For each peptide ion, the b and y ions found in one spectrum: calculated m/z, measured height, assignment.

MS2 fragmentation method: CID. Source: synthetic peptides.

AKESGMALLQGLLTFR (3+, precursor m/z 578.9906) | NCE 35
```text
  175.119/2 "y1"
  200.139/4 "b2"
  322.187/29 "y2"
  325.205/2 "y5++"
  329.182/3 "b3"
  353.716/2 "y6++"
  394.702/7 "b8++"
  416.214/3 "b4"
  417.745/25 "y7++"
  423.235/74 "y3"
  451.244/35 "b9++"
  473.235/1 "b5"
  474.287/22 "y8++"
  515.273/65 "b10++"
  530.829/8 "y9++"
  536.319/82 "y4"
  543.784/22 "b11++"
  566.348/14 "y10++"
  600.326/41 "b12++"
  604.276/17 "b6"
  631.868/3 "y11++"
  649.403/19 "y5"
  656.868/53 "b13++"
  660.379/4 "y12++"
  675.313/9 "b7"
  703.895/2 "y13++"
  706.425/100 "y6"
  707.392/66 "b14++"
  768.416/5 "y14++"
  780.926/8 "b15++"
  788.397/37 "b8"
  834.483/52 "y7"
  901.481/26 "b9"
  947.567/6 "y8"
  1029.540/4 "b10"
  1086.561/2 "b11"
  1199.645/2 "b12"
```

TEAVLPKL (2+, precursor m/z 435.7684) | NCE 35
```text
  231.098/54 "b2"
  260.197/3 "y2"
  302.135/22 "b3"
  357.250/27 "y3"
  370.221/3 "b7++"
  401.203/22 "b4"
  470.334/36 "y4"
  514.287/12 "b5"
  569.402/24 "y5"
  611.340/1 "b6"
  640.439/100 "y6"
  739.435/2 "b7"
  769.482/1 "y7"
```

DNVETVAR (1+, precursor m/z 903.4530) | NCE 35
```text
  446.272/13 "y4"
  559.236/3 "b5"
  674.383/2 "y6"
  788.426/100 "y7"
```

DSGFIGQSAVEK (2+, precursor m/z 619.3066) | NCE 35
```text
  203.066/1 "b2"
  260.088/4 "b3"
  276.155/5 "y2"
  375.224/5 "y3"
  407.156/28 "b4"
  416.232/2 "y8++"
  446.261/6 "y4"
  489.766/3 "y9++"
  518.277/11 "y10++"
  520.240/39 "b5"
  533.293/13 "y5"
  561.793/2 "y11++"
  577.262/4 "b6"
  661.352/9 "y6"
  705.320/5 "b7"
  718.373/100 "y7"
  792.352/3 "b8"
  831.457/61 "y8"
  863.389/3 "b9"
  962.458/7 "b10"
  978.525/3 "y9"
  1035.547/4 "y10"
  1091.500/5 "b11"
```

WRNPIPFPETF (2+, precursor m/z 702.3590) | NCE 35
```text
  267.134/5 "y2"
  343.188/3 "b2"
  396.177/1 "y3"
  457.231/4 "b3"
  493.229/42 "y4"
  504.774/2 "b8++"
  554.283/3 "b4"
  569.296/6 "b9++"
  619.819/17 "b10++"
  640.298/5 "y5"
  667.367/100 "b5"
  737.350/73 "y6"
  764.420/3 "b6"
  911.489/52 "b7"
  947.487/3 "y8"
  1061.530/4 "y9"
  1137.584/9 "b9"
```

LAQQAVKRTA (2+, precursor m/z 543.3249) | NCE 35
```text
  185.128/13 "b2"
  313.187/14 "b3"
  347.204/75 "y3"
  387.235/3 "y7++"
  441.246/11 "b4"
  448.277/35 "b8++"
  451.264/62 "y8++"
  475.299/68 "y4"
  486.783/52 "y9++"
  498.801/29 "b9++"
  512.283/21 "b5"
  574.367/65 "y5"
  611.351/22 "b6"
  645.404/100 "y6"
  739.446/3 "b7"
  773.463/52 "y7"
  895.547/6 "b8"
  901.521/13 "y8"
  972.559/2 "y9"
```

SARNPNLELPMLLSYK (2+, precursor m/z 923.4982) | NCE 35
```text
  310.176/6 "y2"
  315.178/4 "b3"
  397.208/17 "y3"
  429.220/7 "b4"
  498.267/2 "b9++"
  510.292/12 "y4"
  546.793/6 "b10++"
  603.844/4 "y10++"
  612.314/12 "b11++"
  623.376/10 "y5"
  640.316/5 "b6"
  660.865/2 "y11++"
  668.856/18 "b12++"
  725.398/13 "b13++"
  753.400/13 "b7"
  754.417/4 "y6"
  766.413/4 "y13++"
  768.914/4 "b14++"
  844.464/6 "y14++"
  850.445/7 "b15++"
  851.470/67 "y7"
  879.982/6 "y15++"
  882.443/62 "b8"
  964.554/26 "y8"
  995.527/100 "b9"
  1092.580/2 "b10"
  1093.596/13 "y9"
  1206.680/6 "y10"
  1223.620/24 "b11"
  1320.723/2 "y11"
  1336.704/33 "b12"
  1417.776/18 "y12"
  1449.788/47 "b13"
  1531.819/6 "y13"
  1536.820/24 "b14"
  1699.884/14 "b15"
```

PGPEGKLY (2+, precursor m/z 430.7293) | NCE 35
```text
  155.081/15 "b2"
  182.081/30 "y1"
  283.650/4 "b6++"
  295.165/20 "y2"
  340.192/21 "b7++"
  353.692/100 "y6++"
  381.177/22 "b4"
  382.203/13 "y7++"
  423.260/1 "y3"
  438.198/2 "b5"
  480.282/24 "y4"
  566.293/32 "b6"
  609.324/5 "y5"
  679.377/20 "b7"
  706.377/39 "y6"
  763.398/28 "y7"
```

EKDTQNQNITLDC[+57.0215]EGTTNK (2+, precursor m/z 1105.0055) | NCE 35
```text
  362.203/6 "y3"
  373.172/6 "b3"
  463.251/6 "y4"
  520.273/31 "y5"
  536.257/2 "b9++"
  586.781/6 "b10++"
  602.278/4 "b5"
  649.315/4 "y6"
  683.319/2 "y12++"
  700.836/4 "b12++"
  716.321/6 "b6"
  780.852/8 "b13++"
  804.370/19 "y14++"
  809.346/100 "y7"
  844.380/12 "b7"
  845.373/8 "b14++"
  868.399/4 "y15++"
  873.884/6 "b15++"
  924.373/88 "y8"
  958.422/19 "b8"
  974.931/2 "b17++"
  976.437/2 "y17++"
  1031.953/6 "b18++"
  1037.457/60 "y9"
  1040.484/21 "y18++"
  1071.506/33 "b9"
  1138.505/94 "y10"
  1172.554/6 "b10"
  1251.589/25 "y11"
  1285.638/17 "b11"
  1365.631/31 "y12"
  1400.665/38 "b12"
  1493.690/6 "y13"
  1560.696/4 "b13"
  1607.733/8 "y14"
  1689.738/6 "b14"
  1951.866/4 "y17"
```

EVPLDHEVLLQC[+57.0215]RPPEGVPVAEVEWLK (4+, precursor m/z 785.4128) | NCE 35
```text
  446.276/3 "y3"
  535.798/86 "y9++"
  573.314/2 "b10++"
  575.319/3 "y4"
  637.343/1 "b11++"
  638.324/1 "b16+++"
  657.332/9 "b17+++"
  674.387/3 "y5"
  690.354/12 "b18+++"
  691.341/1 "b6"
  717.358/3 "b12++"
  722.705/3 "b19+++"
  755.728/4 "b20+++"
  803.430/5 "y6"
  816.770/1 "y21+++"
  822.421/3 "b22+++"
  855.444/3 "b23+++"
  874.467/17 "y7"
  898.458/3 "b24+++"
  933.483/3 "y16++"
  960.485/1 "b25+++"
  970.844/10 "y25+++"
  973.535/3 "y8"
  985.494/21 "b17++"
  997.512/4 "y17++"
  998.179/5 "b26+++"
  1032.536/1 "b9"
  1035.028/100 "b18++"
  1070.588/23 "y9"
  1133.089/3 "b20++"
  1233.128/2 "b22++"
```

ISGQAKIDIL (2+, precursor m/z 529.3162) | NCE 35
```text
  201.123/18 "b2"
  245.186/11 "y2"
  360.213/2 "y3"
  386.203/11 "b4"
  407.227/22 "b8++"
  429.258/8 "y8++"
  457.241/15 "b5"
  463.769/100 "b9++"
  472.774/14 "y9++"
  473.297/7 "y4"
  585.336/10 "b6"
  601.392/13 "y5"
  672.429/21 "y6"
  698.420/14 "b7"
  800.488/4 "y7"
  813.446/69 "b8"
  857.509/41 "y8"
  926.531/68 "b9"
  944.541/15 "y9"
```

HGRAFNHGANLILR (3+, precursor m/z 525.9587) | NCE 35
```text
  175.119/6 "y1"
  201.147/1 "y3++"
  211.617/1 "b4++"
  288.203/2 "y2"
  342.172/4 "b6++"
  351.189/1 "b3"
  378.740/3 "y7++"
  401.287/8 "y3"
  410.702/27 "b7++"
  422.226/1 "b4"
  439.212/21 "b8++"
  447.269/15 "y8++"
  474.731/14 "b9++"
  504.291/13 "y9++"
  514.371/100 "y4"
  531.752/3 "b10++"
  569.294/3 "b5"
  577.825/2 "y10++"
  588.294/7 "b11++"
  613.344/2 "y11++"
  628.414/17 "y5"
  644.837/8 "b12++"
  683.337/13 "b6"
  699.451/18 "y6"
  701.379/48 "b13++"
  719.905/12 "y13++"
  756.473/41 "y7"
  820.396/1 "b7"
  877.418/1 "b8"
```